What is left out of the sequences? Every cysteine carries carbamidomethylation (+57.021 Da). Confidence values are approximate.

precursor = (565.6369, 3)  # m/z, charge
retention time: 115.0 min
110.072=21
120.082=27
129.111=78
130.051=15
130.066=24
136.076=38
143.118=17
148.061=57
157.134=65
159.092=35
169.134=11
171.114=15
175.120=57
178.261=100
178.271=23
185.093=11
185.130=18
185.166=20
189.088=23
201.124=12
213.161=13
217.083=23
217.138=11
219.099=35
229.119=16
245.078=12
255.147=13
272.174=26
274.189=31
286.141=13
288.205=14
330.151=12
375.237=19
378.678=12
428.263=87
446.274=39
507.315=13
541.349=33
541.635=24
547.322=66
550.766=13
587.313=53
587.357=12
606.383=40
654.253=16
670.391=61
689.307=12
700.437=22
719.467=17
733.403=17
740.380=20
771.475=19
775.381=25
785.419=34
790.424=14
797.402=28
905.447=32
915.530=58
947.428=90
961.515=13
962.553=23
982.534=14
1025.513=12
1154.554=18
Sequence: M(+15.99)LHSVGVGLDELGVPR (confident)
Formula: C73H123N21O23S
Monoisotopic mass: 1693.8821 Da
Mass error: +4.0 ppm
Bond coverage: 8 of 15
Protein match: Uronate isomerase (uxaC, Q2KE20)
Position in protein: 71-86
Protein's organism: Rhizobium etli
Order not shown by the fragments: M1-V7, G13-V14
Marked peaks: 175.12 -> y1; 272.17 -> y2; 428.26 -> y4; 541.35 -> y5; 670.39 -> y6; 785.42 -> y7; 740.38 -> b7; 797.40 -> b8; 1025.51 -> b10; 1154.55 -> b11; 255.15 -> y2-NH3; 733.40 -> b8-CH4SO; 961.52 -> b10-CH4SO; 286.14 -> internal GLD; 110.07 -> imm. H

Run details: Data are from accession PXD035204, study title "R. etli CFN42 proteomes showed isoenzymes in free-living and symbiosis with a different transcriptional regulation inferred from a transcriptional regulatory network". Organism: Rhizobium etli CFN 42. Sample details: strain: CFN42; material: bacteroids from root nodules; setting: symbiosis with Phaseolus vulgaris; time: 18 days post-inoculation. Protein digestion was performed with trypsin. Acquired on LTQ with HCD.